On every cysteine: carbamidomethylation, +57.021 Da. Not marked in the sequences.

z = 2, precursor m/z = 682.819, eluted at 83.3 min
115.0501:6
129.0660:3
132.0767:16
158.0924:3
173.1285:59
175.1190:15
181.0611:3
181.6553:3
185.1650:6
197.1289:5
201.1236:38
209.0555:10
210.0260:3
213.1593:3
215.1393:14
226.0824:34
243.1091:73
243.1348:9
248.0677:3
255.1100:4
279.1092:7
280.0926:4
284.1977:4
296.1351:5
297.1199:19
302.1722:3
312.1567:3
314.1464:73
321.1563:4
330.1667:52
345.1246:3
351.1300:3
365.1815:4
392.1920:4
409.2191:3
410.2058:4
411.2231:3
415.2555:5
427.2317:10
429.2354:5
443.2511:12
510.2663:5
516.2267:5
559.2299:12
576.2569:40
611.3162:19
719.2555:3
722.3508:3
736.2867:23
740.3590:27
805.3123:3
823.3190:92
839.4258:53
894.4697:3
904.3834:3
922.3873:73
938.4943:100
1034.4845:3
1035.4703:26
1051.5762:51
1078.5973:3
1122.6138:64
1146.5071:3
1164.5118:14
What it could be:
1. SLEIVSCPSCGR (confidence 99%)
PTMs: only the fixed ones; Calculated mass: 1363.6224 Da; Matched intensity: 45%; Backbone bonds with an ion: 7 of 11; Measured neutral mass: 1363.623 Da
Matched peaks: y1 = 175.1190, y5 = 576.2569, y6 = 736.2867, y7 = 823.3190, y8 = 922.3873, y9 = 1035.4703, y10 = 1164.5118, b2 = 201.1236, b3 = 330.1667, b4 = 443.2511, y1-NH3 = 158.0924, y5-NH3 = 559.2299, y6-NH3 = 719.2555, y7-H2O = 805.3123, y8-H2O = 904.3834, y10-H2O = 1146.5071, b3-H2O = 312.1567, a2 = 173.1285, a3 = 302.1722, a4 = 415.2555, internal-IV-CO = 185.1650, internal-IV = 213.1593, internal-LE-CO = 215.1393, internal-LE = 243.1348, internal-SC = 248.0677, internal-SCP = 345.1246, internal-EIVS = 429.2354
Looks chimeric with: NQAIVVETTAYR, charge 2, m/z 682.86; its peaks: b2 = 243.1091, b3 = 314.1464, y3 = 409.2191, b4 = 427.2317, y4 = 510.2663, y5 = 611.3162, y6 = 740.3590, y7 = 839.4258, y8 = 938.4943, y9 = 1051.5762, y10 = 1122.6138

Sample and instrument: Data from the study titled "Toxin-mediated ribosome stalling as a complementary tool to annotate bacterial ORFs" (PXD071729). Sample species: Mycobacterium tuberculosis H37Rv. The peptides result from digestion with trypsin. MS used: Orbitrap Eclipse.